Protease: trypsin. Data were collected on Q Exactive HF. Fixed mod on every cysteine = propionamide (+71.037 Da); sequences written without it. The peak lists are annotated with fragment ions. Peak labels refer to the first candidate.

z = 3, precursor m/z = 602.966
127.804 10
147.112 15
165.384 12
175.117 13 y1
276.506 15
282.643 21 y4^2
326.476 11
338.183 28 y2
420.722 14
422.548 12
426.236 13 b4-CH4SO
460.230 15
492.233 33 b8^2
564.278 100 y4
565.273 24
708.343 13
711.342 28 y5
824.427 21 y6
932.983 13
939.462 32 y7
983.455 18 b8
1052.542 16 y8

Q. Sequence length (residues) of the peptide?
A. 14 residues long.

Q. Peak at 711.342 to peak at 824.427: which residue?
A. Taking the difference yields 113.085, in agreement with leucine or isoleucine (L/I), residue mass 113.084.

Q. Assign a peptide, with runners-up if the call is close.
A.
- M[+15.9949]QLTHQLDLFPEYR | 0.99

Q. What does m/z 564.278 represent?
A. That's y4 at m/z 564.278, in other words the last 4 residues (PEYR), charge 1+.

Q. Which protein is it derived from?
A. TP53RK binding protein (TPRKB, A0ABI0NLU8), residues 1 to 14.

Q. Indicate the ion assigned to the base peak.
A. The signal at m/z 564.278 corresponds to y4, namely the last 4 residues (PEYR), charge 1+.

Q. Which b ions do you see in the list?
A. b8.